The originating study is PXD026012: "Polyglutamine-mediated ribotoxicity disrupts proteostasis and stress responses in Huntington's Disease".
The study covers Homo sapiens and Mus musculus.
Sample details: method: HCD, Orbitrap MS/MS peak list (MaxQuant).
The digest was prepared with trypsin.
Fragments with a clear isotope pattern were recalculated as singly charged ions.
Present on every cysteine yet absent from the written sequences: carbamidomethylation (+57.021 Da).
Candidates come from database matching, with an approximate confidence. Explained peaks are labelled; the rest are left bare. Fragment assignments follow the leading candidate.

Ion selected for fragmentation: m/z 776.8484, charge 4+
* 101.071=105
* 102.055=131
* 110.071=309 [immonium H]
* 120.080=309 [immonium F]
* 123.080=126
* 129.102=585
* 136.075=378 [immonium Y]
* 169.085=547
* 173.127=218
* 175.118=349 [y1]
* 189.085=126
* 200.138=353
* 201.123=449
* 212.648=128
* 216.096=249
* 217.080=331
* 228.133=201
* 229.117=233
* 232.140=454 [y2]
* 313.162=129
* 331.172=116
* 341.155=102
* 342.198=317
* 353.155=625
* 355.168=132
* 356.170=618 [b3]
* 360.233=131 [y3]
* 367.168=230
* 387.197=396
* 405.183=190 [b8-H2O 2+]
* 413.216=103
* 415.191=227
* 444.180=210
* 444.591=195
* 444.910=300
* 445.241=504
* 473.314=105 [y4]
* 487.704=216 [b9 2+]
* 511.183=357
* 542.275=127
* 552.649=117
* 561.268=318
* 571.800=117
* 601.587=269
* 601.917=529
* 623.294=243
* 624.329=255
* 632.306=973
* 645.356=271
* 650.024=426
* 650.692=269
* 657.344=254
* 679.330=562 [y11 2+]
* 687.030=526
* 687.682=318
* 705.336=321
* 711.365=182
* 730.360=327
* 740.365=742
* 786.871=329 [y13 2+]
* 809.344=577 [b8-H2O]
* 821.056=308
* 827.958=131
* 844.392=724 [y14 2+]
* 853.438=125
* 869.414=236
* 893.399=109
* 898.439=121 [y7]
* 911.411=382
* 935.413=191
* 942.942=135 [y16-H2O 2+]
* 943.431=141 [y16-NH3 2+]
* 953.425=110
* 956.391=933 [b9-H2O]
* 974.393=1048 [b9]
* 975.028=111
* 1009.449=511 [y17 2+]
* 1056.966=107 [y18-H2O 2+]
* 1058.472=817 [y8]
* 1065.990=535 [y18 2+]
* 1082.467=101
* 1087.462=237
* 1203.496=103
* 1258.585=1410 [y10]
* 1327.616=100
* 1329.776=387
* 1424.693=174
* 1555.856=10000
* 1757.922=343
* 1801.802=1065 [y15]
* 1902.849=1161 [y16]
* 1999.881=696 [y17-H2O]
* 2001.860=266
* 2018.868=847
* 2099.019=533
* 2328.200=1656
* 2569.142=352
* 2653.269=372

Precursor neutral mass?
Take the m/z, subtract 1.00728, multiply what remains by 4, and you get 3103.364 Da.

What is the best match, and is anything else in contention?
1. FAHPADSTM[+15.9949]IDTNDNTVTVCM[+15.9949]DYIKGR (firm, 99%)